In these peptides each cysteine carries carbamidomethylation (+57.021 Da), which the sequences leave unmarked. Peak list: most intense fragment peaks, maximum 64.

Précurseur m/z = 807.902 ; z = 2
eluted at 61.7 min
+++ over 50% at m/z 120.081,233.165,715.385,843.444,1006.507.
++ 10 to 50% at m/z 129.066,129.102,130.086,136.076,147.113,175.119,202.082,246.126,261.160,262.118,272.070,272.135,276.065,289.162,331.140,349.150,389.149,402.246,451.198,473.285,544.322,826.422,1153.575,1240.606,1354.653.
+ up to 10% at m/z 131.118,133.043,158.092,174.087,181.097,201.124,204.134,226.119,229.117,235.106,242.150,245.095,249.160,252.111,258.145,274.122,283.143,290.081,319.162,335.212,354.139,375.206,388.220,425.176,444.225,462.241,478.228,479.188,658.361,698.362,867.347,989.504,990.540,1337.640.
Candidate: IFNSFYQGNAAINR 99%
Calculated mass: 1613.7950 Da
Intensity explained: 68%
From protein: histidine kinase (TDE_2502, Q73JV9)
Residues: 322-335
Order not fixed by the main ion series: I1-F2
Fragment assignments: 120.081 = immonium F, 136.076 = immonium Y, 158.092 = y1-NH3, 174.087 = NS-CO internal, 175.119 = y1, 202.082 = NS internal, 233.165 = a2, 235.106 = SF internal, 261.160 = b2, 262.118 = FN internal, 272.135 = y2-NH3, 289.162 = y2, 331.140 = FNS-H2O internal, 349.150 = FNS internal, 375.206 = b3, 402.246 = y3, 444.225 = b4-H2O, 473.285 = y4, 544.322 = y5, 658.361 = y6, 698.362 = y7-NH3, 715.385 = y7, 826.422 = y8-NH3, 843.444 = y8, 1006.507 = y9, 1153.575 = y10, 1240.606 = y11, 1354.653 = y12

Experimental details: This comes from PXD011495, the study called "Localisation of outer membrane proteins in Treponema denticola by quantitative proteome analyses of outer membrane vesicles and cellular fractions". The sample comes from Treponema denticola ATCC 35405. Experimental condition: strain: ATCC 35405. enzyme=trypsin. The mass spectrometer used for acquisition was Q Exactive.